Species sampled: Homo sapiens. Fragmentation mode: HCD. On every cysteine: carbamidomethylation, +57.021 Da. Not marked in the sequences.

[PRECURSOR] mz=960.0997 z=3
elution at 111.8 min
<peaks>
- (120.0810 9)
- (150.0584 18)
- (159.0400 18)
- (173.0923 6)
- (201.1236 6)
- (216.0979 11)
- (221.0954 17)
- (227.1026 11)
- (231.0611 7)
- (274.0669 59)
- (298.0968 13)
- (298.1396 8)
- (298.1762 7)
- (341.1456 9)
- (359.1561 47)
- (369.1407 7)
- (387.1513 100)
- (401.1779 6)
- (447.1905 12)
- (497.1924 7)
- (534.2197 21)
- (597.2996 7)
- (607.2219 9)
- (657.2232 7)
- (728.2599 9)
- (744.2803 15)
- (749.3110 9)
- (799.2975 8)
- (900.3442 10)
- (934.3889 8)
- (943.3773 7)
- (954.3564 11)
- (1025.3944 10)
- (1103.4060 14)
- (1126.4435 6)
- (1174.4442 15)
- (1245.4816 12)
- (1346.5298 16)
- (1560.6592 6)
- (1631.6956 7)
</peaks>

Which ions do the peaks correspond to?
b3 at 387.1513, b2 at 274.0669, a3 at 359.1561, b4 at 534.2197, b1 at 159.0400, y1 at 150.0584, y2 at 221.0954, y12 at 1346.5298, y10 at 1174.4442, y6 at 744.2803, y9 at 1103.4060, HC internal at 298.0968, y11 at 1245.4816, y4 at 447.1905, PE internal at 227.1026, NT internal at 216.0979, imm. F at 120.0810, b6 at 749.3110, y5 at 607.2219, b8 at 934.3889, PEA internal at 298.1396, CAQH internal at 497.1924, b3-H2O at 369.1407, y8 at 943.3773, y15 at 1631.6956, AT internal at 173.0923, y14 at 1560.6592, NTNA internal at 401.1779

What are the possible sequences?
[+43.0058]-DDLFNTNATIVATLTAACAQHCPEAM, 99%

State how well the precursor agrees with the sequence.
m/z calculated: 960.0983. Resulting error: +1.4 ppm.

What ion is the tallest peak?
mz=387.1513; ion=b3; description=the first 3 residues (DDL), charge 1+

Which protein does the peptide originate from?
Malate dehydrogenase, mitochondrial (MDH2, P40926), residues 111 to 136.